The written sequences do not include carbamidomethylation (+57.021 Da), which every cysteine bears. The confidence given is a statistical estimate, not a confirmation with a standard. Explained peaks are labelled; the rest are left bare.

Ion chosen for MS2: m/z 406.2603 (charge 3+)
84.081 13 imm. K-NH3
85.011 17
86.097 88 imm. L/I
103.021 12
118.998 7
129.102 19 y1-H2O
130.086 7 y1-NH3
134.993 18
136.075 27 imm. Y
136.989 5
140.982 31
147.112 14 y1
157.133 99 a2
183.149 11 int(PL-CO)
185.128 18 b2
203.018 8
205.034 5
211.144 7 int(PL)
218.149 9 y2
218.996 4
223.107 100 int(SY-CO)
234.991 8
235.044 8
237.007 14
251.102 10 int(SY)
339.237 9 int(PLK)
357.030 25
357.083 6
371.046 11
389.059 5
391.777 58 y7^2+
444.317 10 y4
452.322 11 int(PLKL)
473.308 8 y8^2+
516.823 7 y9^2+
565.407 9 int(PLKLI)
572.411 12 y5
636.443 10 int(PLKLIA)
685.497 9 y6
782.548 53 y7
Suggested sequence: ALSYPLKLIAK - very strong
Explained intensity: 77%
Backbone bonds with an ion: 8 of 10
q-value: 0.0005
Order not shown by the fragments: A1-L2

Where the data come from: The sample analysed here came from Arabidopsis thaliana. enzyme=trypsin. The experiment used Q Exactive as its mass spectrometer.